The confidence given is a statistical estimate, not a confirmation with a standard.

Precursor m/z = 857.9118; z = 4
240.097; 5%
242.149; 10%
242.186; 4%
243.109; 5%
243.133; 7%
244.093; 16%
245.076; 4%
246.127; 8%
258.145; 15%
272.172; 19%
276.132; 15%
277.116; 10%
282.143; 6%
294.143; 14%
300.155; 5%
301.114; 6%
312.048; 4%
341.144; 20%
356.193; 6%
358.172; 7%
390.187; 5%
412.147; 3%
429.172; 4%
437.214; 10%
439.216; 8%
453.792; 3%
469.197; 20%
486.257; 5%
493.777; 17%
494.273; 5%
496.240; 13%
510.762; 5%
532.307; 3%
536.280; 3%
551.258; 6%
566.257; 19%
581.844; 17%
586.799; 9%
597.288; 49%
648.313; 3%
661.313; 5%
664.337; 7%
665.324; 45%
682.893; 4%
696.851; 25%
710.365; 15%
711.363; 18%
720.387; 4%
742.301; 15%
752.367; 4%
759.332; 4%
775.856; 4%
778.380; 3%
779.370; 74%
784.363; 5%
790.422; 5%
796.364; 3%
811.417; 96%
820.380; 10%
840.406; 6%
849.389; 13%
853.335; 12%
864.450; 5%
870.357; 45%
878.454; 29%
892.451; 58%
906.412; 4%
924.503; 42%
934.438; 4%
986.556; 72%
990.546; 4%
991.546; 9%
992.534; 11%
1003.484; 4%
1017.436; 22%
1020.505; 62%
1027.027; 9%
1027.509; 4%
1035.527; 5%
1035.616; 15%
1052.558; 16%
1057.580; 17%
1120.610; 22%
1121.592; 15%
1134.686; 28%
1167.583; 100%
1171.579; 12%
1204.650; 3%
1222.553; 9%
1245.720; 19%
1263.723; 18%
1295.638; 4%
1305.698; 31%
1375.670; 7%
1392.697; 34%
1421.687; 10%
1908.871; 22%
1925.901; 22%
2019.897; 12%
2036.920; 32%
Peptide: [Carbamidomethyl]-LEHEVNIQFPDKDDGNQPQDQITITGYEK (70%); else none of these (30%)
Marked peaks: int(IQ) (242.15) | int(NQ) (243.11) | int(QD) (244.09) | y2-H2O (258.15) | int(QF) (276.13) | b2-H2O (282.14) | b2 (300.16) | int(PQD) (341.14) | int(NIQ) (356.19) | b6^2 (390.19) | b3 (437.21) | y3 (439.22) | y4 (496.24) | b8^2 (510.76) | b4 (566.26) | y5 (597.29) | b5 (665.32) | y12^2 (696.85) | y6 (710.37) | y13-NH3^2 (752.37) | b6 (779.37) | y7 (811.42) | b7 (892.45) | y8 (924.50) | b8-NH3 (1003.48) | b8 (1020.51) | y9-NH3 (1035.53) | y9 (1052.56) | b9 (1167.58) | y11 (1295.64) | y12-NH3 (1375.67) | y12 (1392.70) | b16 (1908.87) | b17-NH3 (2019.90) | b17 (2036.92)

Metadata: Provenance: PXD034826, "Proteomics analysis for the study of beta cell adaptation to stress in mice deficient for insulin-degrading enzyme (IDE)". The biological material was derived from Mus musculus. Sample conditions: strain: NOD; material: pancreatic islets. Digestion of the proteins employed trypsin. The mass spectrometer was timsTOF. Note that fragments of known charge are reported as if singly charged.